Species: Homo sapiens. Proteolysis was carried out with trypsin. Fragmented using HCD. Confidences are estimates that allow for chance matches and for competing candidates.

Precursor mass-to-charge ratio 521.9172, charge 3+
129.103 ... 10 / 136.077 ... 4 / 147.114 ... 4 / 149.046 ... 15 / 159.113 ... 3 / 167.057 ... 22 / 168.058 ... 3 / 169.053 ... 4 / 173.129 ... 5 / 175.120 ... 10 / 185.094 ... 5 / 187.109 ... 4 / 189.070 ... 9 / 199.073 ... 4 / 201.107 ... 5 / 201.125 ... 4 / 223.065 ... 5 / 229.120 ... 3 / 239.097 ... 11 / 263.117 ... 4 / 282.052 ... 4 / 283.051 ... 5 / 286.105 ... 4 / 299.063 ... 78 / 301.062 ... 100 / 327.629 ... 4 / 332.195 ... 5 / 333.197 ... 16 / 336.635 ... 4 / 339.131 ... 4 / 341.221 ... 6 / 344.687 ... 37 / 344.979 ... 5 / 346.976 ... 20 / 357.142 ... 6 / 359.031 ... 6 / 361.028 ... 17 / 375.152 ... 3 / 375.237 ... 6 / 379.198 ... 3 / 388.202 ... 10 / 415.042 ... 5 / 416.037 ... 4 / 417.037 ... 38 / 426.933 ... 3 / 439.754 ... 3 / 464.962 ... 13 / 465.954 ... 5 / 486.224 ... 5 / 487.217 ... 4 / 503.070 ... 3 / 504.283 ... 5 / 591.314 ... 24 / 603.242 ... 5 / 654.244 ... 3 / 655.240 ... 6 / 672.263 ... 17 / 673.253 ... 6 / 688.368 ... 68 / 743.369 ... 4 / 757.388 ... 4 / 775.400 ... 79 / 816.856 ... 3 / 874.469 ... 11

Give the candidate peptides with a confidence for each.
ESSANNSVSPSESLR - 99%

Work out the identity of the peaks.
175.120 [y1], 375.237 [y3], 504.283 [y4], 591.314 [y5], 688.368 [y6], 344.687 [y6 2+], 775.400 [y7], 388.202 [y7 2+], 874.469 [y8], 375.152 [b4], 603.242 [b6], 757.388 [y7-H2O], 379.198 [y7-H2O 2+], 199.073 [b2-H2O], 286.105 [b3-H2O], 357.142 [b4-H2O], 672.263 [b7-H2O], 673.253 [b7-NH3]

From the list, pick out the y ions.
y1, y3, y4, y5, y6, y7 and y8.

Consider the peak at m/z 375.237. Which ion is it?
m/z 375.237, ion y3, the last 3 residues (SLR), charge 1+.